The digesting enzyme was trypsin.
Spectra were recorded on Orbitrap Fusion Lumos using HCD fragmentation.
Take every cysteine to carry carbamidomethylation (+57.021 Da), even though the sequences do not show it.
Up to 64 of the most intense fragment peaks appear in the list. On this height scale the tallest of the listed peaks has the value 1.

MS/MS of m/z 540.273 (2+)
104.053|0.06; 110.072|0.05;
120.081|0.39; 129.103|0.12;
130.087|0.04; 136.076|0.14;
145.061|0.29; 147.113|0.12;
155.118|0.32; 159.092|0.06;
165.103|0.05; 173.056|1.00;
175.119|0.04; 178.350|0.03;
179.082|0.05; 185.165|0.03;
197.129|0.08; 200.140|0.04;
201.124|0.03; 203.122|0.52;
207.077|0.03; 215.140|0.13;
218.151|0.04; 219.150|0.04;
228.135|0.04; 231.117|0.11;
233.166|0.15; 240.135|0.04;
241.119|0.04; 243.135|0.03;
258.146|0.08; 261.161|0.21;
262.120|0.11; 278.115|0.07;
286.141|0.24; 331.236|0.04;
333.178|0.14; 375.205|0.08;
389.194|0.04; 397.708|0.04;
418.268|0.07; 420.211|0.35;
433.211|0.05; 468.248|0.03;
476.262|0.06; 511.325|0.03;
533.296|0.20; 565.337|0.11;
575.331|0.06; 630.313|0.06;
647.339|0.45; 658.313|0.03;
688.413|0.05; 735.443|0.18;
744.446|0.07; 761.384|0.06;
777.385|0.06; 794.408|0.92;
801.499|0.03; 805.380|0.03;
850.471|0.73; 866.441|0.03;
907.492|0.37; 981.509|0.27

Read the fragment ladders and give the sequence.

The neutral mass calculated from the precursor m/z 540.273 and charge 2+ is 1078.531 Da.

The y-ion series, read from the C-terminus, with a start of 19.018 (water plus a proton):
y1 147.113: +128.095 = K
y? 333.178: +186.065 = a gap, perhaps W, or A + D, or E + G
y? 420.211: +87.033 = S
y? 533.296: +113.085 = L/I
y? 647.339: +114.043 = N
y? 794.408: +147.069 = F
y? 907.492: +113.084 = L/I
Gap between the last y ion and the whole peptide (MH+): 172.05 = a gap, perhaps D + G

Here is the b series, read from the N-terminus and starting from a proton (1.007):
b? 173.056: +172.049 = a gap, perhaps D + G
b? 286.141: +113.085 = L/I
b? 433.211: +147.070 = F

Combined: {172.049}LFNLS{186.065}K. These steps give only the mass of each gap. Read L as L or I.

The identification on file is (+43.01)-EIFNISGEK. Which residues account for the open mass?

(+43.01)-E weighs 172.048, for the gap of 172.049.
GE weighs 186.064, for the gap of 186.065.
The whole peptide comes to 1078.529 Da, against 1078.531 measured.

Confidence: 90%
Marked peaks:
mz,ion
173.06,b1
794.41,y7
647.34,y6
120.08,imm. F
907.49,y8
420.21,y4
145.06,a1
286.14,b2
261.16,int. IF
533.30,y5
233.17,int. IF-CO
333.18,y3
147.11,y1
129.10,y1-H2O
262.12,int. FN
375.21,int. IFN
258.15,a2
630.31,y6-NH3
777.39,y7-NH3
433.21,b3
389.19,y7-NH3²⁺
228.14,int. NI
397.71,y7²⁺
200.14,int. NI-CO
130.09,y1-NH3
201.12,int. IS